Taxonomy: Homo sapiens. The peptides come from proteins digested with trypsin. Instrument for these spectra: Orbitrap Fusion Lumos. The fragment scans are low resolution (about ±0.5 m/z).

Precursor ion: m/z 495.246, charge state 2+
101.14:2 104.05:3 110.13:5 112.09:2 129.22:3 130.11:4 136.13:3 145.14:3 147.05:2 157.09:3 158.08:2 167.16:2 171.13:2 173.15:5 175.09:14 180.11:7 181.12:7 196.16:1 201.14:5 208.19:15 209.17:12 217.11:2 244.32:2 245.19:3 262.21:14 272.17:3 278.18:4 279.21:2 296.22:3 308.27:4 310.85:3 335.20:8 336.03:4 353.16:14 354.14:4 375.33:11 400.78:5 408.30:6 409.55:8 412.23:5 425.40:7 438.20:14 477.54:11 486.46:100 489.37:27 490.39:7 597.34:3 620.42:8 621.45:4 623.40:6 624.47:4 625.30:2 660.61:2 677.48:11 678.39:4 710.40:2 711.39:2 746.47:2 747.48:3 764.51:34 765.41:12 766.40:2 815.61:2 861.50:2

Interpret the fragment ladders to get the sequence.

Neutral precursor mass: 988.477 Da, from m/z 495.246 at charge 2+.

y ladder (C-terminus first), start = water + proton (19.018):
y1 175.09: +156.07 = R
y2 262.21: +87.12 = S
y3 375.33: +113.12 = L/I
y4 489.37: +114.04 = N
y5 620.42: +131.05 = M
y6 677.48: +57.06 = G
y7 764.51: +87.03 = S
Remainder from the last y ion to MH+: 224.97 = maybe K/Q + P; order not shown

So far the sequence reads [224.97]SGMNLSR, with masses in place of the unread parts. Leu and Ile weigh the same, so both are written L.

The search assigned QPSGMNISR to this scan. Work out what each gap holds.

QP accounts for the 224.97 gap (calc. 225.111).
Calculated mass 988.476 Da; observed 988.477 Da.

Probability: 99%
Fragment assignments:
| m/z | ion |
|---|---|
| 175.09 | y_1+ |
| 262.21 | y_2+ |
| 375.33 | y_3+ |
| 489.37 | y_4+ |
| 620.42 | y_5+ |
| 310.85 | y_5++ |
| 677.48 | y_6+ |
| 764.51 | y_7+ |
| 746.47 | y_7-H2O+ |
| 747.48 | y_7-NH3+ |
| 208.19 | b_2-H2O+ |
| 296.22 | b_3-NH3+ |
| 353.16 | b_4-NH3+ |
| 597.34 | b_6-H2O+ |
| 710.40 | b_7-H2O+ |
| 101.14 | a_1+ |
| 486.46 | precursor-H2O++ |
| 104.05 | M immonium |
| 354.14 | b_4-NH3+ isotope |
| 490.39 | y_4+ isotope |
| 621.45 | y_5+ isotope |
| 678.39 | y_6+ isotope |
| 765.41 | y_7+ isotope |